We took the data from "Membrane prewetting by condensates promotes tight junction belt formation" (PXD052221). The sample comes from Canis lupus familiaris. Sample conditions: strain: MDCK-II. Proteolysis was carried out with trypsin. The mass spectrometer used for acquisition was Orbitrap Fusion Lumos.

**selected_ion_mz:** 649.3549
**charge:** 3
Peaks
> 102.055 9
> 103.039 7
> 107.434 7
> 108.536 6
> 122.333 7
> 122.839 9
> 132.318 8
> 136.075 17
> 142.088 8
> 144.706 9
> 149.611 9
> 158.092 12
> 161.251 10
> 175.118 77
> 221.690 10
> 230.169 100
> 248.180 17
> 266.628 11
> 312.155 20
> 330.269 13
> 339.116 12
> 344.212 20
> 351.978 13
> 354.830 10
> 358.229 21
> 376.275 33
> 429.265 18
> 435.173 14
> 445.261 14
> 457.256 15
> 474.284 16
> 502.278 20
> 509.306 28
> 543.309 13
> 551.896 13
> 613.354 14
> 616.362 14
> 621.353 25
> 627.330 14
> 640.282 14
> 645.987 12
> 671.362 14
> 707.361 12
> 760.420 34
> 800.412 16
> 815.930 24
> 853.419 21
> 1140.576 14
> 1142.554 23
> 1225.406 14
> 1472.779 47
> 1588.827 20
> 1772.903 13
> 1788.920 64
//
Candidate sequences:
- (tmt)-QANQEEGK(tmt)EWLR [firm, 99%]
Chemical formula: C79[13C]8H138N22[15N]2O26 | Calculated mass: 1945.0423 Da | Precursor error: +0.3 ppm | Intensity explained: 39% | Bond coverage: 8 of 11 | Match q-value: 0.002 | Stretches of unproven order: G7-E9, W10-L11
Interpreted peaks:
- 175.118: y1
- 474.284: y3
- 509.306: y6²⁺
- 1588.827: y11
- 358.229: b1
- 429.265: b2
- 543.309: b3
- 671.362: b4
- 800.412: b5
- 1472.779: b9
- 158.092: y1-NH3
- 457.256: y3-NH3
- 102.055: imm(E)
- 230.169: intact tag